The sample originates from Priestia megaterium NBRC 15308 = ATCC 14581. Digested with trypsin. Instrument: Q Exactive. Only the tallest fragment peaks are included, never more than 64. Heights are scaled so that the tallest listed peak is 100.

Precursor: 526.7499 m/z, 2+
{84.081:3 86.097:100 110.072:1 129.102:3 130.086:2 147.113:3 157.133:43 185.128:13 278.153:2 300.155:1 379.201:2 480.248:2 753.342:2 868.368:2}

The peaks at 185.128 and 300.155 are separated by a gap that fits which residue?
The distance between the peaks is 115.027, which fits the residue mass of aspartate (D), 115.027.

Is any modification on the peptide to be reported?
None.

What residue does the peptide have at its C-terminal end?
That is lysine (K).

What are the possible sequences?
LADGSETTMK
Probability: 0.99
Lower-ranked matches: none found

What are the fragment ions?
84.081 imm K-NH3, 86.097 imm L/I, 129.102 y1-H2O, 130.086 y1-NH3, 147.113 y1, 157.133 a2, 185.128 b2, 278.153 y2, 300.155 b3, 379.201 y3, 480.248 y4, 753.342 y7, 868.368 y8

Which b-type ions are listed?
b2 and b3.